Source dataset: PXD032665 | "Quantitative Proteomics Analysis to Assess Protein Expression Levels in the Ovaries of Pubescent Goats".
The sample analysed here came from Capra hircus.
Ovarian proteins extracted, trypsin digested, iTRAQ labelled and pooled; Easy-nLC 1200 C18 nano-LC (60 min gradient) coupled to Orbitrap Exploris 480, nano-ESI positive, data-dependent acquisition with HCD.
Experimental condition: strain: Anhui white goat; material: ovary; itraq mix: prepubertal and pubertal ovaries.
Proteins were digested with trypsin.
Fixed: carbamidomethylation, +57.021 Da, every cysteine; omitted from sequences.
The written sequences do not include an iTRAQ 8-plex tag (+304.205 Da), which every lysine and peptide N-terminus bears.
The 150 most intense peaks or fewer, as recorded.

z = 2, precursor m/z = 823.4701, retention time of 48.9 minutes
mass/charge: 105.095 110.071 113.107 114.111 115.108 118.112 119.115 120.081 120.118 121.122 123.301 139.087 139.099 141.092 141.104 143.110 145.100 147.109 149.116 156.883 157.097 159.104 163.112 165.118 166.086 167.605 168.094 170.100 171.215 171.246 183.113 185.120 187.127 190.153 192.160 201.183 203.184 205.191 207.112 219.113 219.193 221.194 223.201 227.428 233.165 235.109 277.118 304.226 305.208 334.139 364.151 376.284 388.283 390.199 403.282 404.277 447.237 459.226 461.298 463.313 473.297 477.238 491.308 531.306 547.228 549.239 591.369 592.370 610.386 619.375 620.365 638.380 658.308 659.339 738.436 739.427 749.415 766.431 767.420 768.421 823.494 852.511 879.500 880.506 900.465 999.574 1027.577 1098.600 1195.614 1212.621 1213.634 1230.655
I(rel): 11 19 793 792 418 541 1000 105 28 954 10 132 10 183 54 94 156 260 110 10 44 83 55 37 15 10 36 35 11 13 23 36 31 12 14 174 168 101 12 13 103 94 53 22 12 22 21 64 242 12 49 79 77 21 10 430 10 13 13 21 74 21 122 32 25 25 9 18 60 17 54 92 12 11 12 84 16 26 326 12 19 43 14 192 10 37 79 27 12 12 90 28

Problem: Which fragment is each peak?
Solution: 619.375 (y3); 766.431 (y4); 404.277 (b1); 491.308 (b2); 638.380 (b3); 767.420 (b4); 880.506 (b5); 1027.577 (b6); 1098.600 (b7); 1195.614 (b8); 531.306 (y2-NH3); 473.297 (b2-H2O); 620.365 (b3-H2O); 749.415 (b4-H2O); 376.284 (a1); 463.313 (a2); 610.386 (a3); 739.427 (a4); 852.511 (a5); 999.574 (a6); 364.151 (internal SFE); 390.199 (internal FEL); 305.208 (intact tag); 113.107 (tag reporter); 114.111 (tag reporter); 115.108 (tag reporter); 118.112 (tag reporter); 119.115 (tag reporter); 120.118 (tag reporter); 121.122 (tag reporter); 768.421 (b4 isotope)

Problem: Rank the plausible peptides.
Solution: VSFELFAD[-18.0106]K, fairly confident